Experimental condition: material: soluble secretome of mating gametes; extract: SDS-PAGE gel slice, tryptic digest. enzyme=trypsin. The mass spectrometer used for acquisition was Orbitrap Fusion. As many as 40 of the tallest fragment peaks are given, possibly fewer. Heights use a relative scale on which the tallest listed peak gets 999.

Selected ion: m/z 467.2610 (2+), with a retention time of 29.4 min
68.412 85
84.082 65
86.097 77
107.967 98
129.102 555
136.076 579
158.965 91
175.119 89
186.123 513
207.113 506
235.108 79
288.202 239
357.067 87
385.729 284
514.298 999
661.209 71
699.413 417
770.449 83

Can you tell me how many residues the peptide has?
It has 8 residues.

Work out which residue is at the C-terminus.
The residue is arginine (R).

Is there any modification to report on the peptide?
No modification to report.

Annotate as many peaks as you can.
175.12 y1+, 288.20 y2+, 514.30 y4+, 699.41 y6+, 770.45 y7+, 385.73 y7++, 235.11 b2+, 207.11 a2+, 186.12 internal-GK, 84.08 Imm-K-NH3, 86.10 Imm-L/I, 136.08 Imm-Y

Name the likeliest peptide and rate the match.
YAGKPELR (prob. 0.99)

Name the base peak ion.
m/z 514.298 corresponds to y4+, i.e. the last 4 residues (PELR), charge 1+.

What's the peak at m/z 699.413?
The ion y6+ accounts for m/z 699.413: the last 6 residues (GKPELR), charge 1+.